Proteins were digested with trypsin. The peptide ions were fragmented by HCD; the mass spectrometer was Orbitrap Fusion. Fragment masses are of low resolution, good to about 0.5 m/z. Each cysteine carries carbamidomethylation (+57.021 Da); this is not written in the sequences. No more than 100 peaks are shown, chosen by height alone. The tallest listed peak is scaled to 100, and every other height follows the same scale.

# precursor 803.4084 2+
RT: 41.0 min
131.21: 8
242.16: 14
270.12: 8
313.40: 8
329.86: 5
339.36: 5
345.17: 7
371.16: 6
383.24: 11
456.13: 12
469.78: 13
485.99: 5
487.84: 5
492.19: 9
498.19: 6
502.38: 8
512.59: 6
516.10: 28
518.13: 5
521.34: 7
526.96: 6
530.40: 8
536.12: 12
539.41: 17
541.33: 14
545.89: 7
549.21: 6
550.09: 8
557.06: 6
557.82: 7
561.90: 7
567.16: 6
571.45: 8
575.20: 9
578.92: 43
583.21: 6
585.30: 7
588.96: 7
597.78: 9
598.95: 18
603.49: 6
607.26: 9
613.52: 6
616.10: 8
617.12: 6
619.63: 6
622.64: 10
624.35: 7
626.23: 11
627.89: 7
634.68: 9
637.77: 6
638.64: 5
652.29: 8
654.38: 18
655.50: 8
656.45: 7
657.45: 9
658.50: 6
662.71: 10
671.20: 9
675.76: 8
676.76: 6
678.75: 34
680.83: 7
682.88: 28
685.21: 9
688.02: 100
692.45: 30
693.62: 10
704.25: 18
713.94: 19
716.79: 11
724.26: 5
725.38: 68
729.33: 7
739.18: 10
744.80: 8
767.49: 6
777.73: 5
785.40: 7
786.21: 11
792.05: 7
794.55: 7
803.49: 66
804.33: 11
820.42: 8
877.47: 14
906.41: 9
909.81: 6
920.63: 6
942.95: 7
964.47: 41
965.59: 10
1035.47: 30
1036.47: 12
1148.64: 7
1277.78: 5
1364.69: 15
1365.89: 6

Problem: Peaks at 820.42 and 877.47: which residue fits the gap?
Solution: The residue matching the gap of 57.05 is glycine (G), residue mass 57.02.

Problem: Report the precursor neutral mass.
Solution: That works out to 1604.802 Da: (m/z − 1.00728) × 2.

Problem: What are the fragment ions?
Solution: [(492.19, "y4"), (820.42, "y8"), (877.47, "y9 +G"), (964.47, "y10 +S"), (1035.47, "y11 +A"), (1148.64, "y12 +L"), (1277.78, "y13 +E"), (1364.69, "y14 +S"), (682.88, "y14^2"), (242.16, "b2 +LQ"), (571.45, "b5 +SEL"), (729.33, "b7 +AS"), (624.35, "b6-H2O"), (794.55, "precursor-H2O^2"), (965.59, "y10 iso1"), (1036.47, "y11 iso1"), (1365.89, "y14 iso1")]

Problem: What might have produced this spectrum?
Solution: {"LQSELASGGTGISETR": "confident"}

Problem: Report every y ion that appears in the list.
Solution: y4, y8, y9, y10, y11, y12, y13 and y14.

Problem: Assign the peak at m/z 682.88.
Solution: The m/z 682.88 peak is y14^2, meaning the last 14 residues (SELASGGTGISETR), charge 2+.